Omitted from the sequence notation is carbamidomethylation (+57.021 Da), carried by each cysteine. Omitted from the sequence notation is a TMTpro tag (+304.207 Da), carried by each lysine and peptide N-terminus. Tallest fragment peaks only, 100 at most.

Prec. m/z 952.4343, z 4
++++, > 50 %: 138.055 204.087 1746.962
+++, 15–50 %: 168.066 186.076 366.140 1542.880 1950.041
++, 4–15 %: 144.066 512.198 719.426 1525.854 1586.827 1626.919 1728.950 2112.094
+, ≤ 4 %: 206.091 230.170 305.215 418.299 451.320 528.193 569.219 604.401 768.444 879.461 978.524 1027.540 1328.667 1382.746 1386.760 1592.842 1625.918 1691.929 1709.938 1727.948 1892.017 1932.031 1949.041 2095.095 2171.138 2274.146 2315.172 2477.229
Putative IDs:
* LSVDCVNK with an N-glycan of about 2264 Da, composition not settled (good)
Neutral mass: 3805.708 Da
Annotated peaks:
138.055,HexNAc fragment
144.066,HexNAc fragment
168.066,HexNAc-2H2O
186.076,HexNAc-H2O
204.087,HexNAc
305.215,intact tag
366.140,HexHexNAc
418.299,b1
451.320,y1
512.198,HexHexNAcFuc
528.193,Hex2HexNAc
604.401,b3
719.426,b4
879.461,b5
978.524,b6
1542.880,Y0
1892.017,Y1+Fuc
1949.041,Y2
2095.095,Y2+Fuc

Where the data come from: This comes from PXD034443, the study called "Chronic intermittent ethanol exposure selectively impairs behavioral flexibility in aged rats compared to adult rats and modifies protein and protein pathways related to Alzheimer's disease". Sample origin: Rattus norvegicus. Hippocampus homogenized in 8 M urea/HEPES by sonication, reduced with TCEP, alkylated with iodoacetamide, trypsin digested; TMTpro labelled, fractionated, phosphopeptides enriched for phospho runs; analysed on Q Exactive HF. Recorded for this sample: material: hippocampus; time: young adult (8 weeks old at start); tmt mix: ethanol gavage and water gavage rats; fraction: 4. Enzyme used for proteolysis: trypsin. Acquired on Q Exactive HF.